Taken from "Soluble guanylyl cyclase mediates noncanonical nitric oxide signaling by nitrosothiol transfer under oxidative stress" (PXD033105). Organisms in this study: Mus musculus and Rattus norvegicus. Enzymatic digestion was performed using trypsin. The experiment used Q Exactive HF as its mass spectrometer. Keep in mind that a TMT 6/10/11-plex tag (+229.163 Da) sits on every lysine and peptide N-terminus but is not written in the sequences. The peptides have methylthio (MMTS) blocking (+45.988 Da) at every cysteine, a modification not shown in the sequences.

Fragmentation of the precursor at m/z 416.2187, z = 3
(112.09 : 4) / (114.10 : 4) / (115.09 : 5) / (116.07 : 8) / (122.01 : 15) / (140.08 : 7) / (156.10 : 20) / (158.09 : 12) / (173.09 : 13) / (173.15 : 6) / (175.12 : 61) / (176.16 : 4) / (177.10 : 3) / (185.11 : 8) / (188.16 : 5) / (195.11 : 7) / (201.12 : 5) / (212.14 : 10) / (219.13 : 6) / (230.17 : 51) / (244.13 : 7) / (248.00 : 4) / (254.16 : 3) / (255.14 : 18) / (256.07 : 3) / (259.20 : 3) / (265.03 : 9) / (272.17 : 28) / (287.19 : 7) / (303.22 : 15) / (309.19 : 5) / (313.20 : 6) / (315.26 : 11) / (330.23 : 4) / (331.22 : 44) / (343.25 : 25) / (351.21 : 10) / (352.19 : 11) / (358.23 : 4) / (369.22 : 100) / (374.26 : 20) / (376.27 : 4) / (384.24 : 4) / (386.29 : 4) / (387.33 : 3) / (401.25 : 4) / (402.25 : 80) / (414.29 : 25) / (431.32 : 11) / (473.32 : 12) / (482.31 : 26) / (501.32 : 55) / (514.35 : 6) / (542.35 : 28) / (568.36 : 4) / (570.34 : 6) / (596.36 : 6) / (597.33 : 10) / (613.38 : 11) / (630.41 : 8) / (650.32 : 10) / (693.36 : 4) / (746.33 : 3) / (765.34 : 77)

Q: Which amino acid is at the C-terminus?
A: The residue is arginine (R).

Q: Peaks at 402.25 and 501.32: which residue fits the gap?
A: For a gap of 99.07, the match is valine (V), with residue mass 99.07.

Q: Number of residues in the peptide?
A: The peptide has 9 residues.

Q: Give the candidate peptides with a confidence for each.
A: TAVCDIPPR (secure)

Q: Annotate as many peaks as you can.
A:
| m/z | ion |
|---|---|
| 112.09 | imm. R-NH3 |
| 158.09 | y1-NH3 |
| 175.12 | y1 |
| 185.11 | y3++ |
| 195.11 | PP internal |
| 230.17 | tag ion |
| 254.16 | y2-H2O |
| 255.14 | y2-NH3 |
| 265.03 | CD internal |
| 272.17 | y2 |
| 303.22 | a1 |
| 331.22 | b1 |
| 351.21 | y3-H2O |
| 352.19 | y3-NH3 |
| 369.22 | y3 |
| 374.26 | a2 |
| 384.24 | b2-H2O |
| 402.25 | b2 |
| 473.32 | a3 |
| 482.31 | y4 |
| 501.32 | b3 |
| 597.33 | y5 |
| 650.32 | b4 |
| 746.33 | y6 |
| 765.34 | b5 |

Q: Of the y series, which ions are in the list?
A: y1, y2, y3, y4, y5 and y6.

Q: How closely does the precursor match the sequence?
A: Calculated m/z: 416.2210; error: -5.6 ppm.

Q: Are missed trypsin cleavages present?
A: No missed cleavages.

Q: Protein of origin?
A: Tubulin beta-4A chain (Tubb4a, Q9D6F9, Mus musculus), residues 351 to 359 (other genes whose proteins hold it: 10).